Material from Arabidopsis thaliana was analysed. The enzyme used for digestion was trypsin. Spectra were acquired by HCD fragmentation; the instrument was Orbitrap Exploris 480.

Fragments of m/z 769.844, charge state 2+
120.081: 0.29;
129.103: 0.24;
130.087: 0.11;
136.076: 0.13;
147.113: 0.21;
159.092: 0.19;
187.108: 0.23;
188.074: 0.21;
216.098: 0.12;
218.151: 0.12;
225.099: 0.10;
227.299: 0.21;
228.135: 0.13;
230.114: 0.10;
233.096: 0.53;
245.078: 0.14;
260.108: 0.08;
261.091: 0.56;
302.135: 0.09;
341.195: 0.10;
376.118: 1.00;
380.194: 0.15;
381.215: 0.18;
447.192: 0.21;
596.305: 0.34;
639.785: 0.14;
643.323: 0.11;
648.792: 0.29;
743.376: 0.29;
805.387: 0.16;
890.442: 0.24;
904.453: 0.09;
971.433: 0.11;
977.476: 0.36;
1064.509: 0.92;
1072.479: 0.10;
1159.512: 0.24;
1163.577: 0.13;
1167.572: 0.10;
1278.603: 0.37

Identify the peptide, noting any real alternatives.
MEDVSSFFSQYAK (confident)

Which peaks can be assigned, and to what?
147.113 y1, 218.151 y2, 381.215 y3, 596.305 y5, 743.376 y6, 890.442 y7, 977.476 y8, 1064.509 y9, 1163.577 y10, 1278.603 y11, 261.091 b2, 376.118 b3, 129.103 y1-H2O, 130.087 y1-NH3, 233.096 a2, 187.108 int(VS), 216.098 int(SQ), 245.078 int(ED), 302.135 int(DVS), 120.081 Imm-F, 136.076 Imm-Y